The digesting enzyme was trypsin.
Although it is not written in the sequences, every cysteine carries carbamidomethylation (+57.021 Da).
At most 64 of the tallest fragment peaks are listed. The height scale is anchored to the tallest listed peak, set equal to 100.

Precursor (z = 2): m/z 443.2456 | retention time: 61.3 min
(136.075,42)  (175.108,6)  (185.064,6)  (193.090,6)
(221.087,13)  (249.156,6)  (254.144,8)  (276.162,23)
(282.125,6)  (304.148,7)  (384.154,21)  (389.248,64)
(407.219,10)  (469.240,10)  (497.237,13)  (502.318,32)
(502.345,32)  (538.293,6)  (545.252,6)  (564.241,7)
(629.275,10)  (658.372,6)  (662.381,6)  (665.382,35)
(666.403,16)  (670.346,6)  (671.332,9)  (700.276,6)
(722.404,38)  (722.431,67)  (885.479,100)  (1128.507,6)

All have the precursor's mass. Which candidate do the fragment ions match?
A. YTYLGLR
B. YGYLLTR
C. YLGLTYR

B. Number of matched b and y ions: 1 for A, 6 for B and 1 for C.

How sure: 95%
Peak assignments:
ion	m/z
precursor	885.479
y6	722.431
y3	389.248
imm. Y	136.075
y4	502.345
y2	276.162
b3	384.154
b4	497.237
a4	469.240